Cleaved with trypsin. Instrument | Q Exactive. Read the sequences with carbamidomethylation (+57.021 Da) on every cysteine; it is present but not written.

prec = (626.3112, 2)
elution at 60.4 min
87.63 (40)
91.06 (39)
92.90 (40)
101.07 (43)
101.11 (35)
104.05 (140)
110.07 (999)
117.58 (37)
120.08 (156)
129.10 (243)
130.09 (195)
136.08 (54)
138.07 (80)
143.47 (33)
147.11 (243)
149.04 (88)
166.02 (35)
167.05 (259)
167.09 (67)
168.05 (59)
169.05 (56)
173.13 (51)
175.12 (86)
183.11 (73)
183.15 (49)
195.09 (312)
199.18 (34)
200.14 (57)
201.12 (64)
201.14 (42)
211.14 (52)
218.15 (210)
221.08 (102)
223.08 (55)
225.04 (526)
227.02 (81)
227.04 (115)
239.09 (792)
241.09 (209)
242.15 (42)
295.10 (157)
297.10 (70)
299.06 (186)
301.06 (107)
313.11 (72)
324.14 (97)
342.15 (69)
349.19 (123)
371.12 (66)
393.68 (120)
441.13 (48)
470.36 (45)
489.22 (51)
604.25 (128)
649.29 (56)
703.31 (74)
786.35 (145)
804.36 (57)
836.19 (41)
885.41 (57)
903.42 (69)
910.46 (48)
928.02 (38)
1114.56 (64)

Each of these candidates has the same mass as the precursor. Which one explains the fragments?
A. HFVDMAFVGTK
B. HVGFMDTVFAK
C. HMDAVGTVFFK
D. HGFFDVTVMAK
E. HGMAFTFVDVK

D, peptide HGFFDVTVMAK.

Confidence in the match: near certain
Identified fragments: {"147.11": "y1", "218.15": "y2", "349.19": "y3", "910.46": "y8", "1114.56": "y10", "195.09": "b2", "342.15": "b3", "489.22": "b4", "604.25": "b5", "703.31": "b6", "804.36": "b7", "903.42": "b8", "129.10": "y1-H2O", "130.09": "y1-NH3", "200.14": "y2-H2O", "201.12": "y2-NH3", "324.14": "b3-H2O", "786.35": "b7-H2O", "393.68": "b7-H2O++", "885.41": "b8-H2O", "167.09": "a2", "101.11": "K immonium", "104.05": "M immonium", "110.07": "H immonium", "120.08": "F immonium"}